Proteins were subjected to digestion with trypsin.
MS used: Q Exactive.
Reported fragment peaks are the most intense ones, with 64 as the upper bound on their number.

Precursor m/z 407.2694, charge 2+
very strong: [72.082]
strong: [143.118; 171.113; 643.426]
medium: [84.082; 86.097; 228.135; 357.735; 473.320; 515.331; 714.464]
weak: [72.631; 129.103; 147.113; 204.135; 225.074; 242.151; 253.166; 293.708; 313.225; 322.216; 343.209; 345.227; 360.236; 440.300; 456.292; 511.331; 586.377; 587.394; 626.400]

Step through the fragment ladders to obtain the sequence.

Precursor m/z 407.2694, charge 2+, neutral mass 812.524 Da.

y fragments, read from the C-terminus, starting with one water and one proton (19.018):
y1 147.113: +128.095 = K
y2 204.135: +57.022 = G
y3 360.236: +156.101 = R
y4 473.320: +113.084 = L/I
y6 643.426: +170.106 = possibly A + V, or G + L/I
y7 714.464: +71.038 = A
Delta mass, final y ion to intact peptide (MH+): 99.07 = V

b series, reading in from the N-terminus, initial value a proton (1.007):
b2 171.113: +170.106 = possibly A + V, or G + L/I
b3 228.135: +57.022 = G

The complement of y 473.320 lies 113.08 from b 228.135: L/I

The match is VAGILRGK (calculated mass 812.523 Da). These steps cannot tell L from I.

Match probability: 99%
What each peak is: 72.082 is imm V; 143.118 is a2; 643.426 is y6; 171.113 is b2; 714.464 is y7; 473.320 is y4; 86.097 is imm L/I; 228.135 is b3; 357.735 is y7²⁺; 84.082 is imm K-NH3; 322.216 is y6²⁺; 129.103 is y1-H2O; 360.236 is y3; 440.300 is internal-GILR; 456.292 is y4-NH3; 242.151 is internal-AGI; 293.708 is y5²⁺; 626.400 is y6-NH3; 147.113 is y1; 343.209 is y3-NH3; 204.135 is y2